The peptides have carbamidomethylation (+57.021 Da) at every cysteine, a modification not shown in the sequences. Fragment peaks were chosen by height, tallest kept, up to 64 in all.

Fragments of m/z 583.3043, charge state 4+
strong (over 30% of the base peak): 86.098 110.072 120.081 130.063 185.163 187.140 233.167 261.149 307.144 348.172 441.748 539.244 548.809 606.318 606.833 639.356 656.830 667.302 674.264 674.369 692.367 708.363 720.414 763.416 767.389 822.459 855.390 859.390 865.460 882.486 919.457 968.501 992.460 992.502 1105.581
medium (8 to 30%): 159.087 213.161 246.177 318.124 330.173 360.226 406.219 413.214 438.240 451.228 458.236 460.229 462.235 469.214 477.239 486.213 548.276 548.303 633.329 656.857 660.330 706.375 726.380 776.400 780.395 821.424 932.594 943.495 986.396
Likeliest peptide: VLFICTANVTDTIPEPLRDR
Confidence: 90%
Error: -9.4 ppm
Bond coverage: 8 of 19
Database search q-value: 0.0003
Source protein: Lon protease homolog, mitochondrial (LONP1, P36776)
Protein positions: 633-652
Observed mass: 2329.188 Da
Order not fixed by the main ion series: V1-L2, I4-A7, T12-I13, P14-R20
Fragment matches: 86.098 immonium L/I, 120.081 immonium F, 185.163 a2, 213.161 b2, 360.226 b3, 438.240 y11^3, 441.748 y7^2, 548.809 y9^2, 606.318 y10^2, 639.356 y5-NH3, 656.857 y11^2, 706.375 y12^2, 763.416 y13^2, 865.460 y7-NH3, 882.486 y7, 919.457 b8

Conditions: The analysed material came from Homo sapiens. Tryptic peptides from 4 µg cell lysate, injected onto 2 m monolithic silica C18 capillary column (100 µm i.d.), 8 h gradient at 500 nL/min, TripleTOF 5600. Sample conditions: material: induced pluripotent stem cells; strain: 32R1-P32. The proteins were cleaved with trypsin. Note that the instrument was TripleTOF 5600.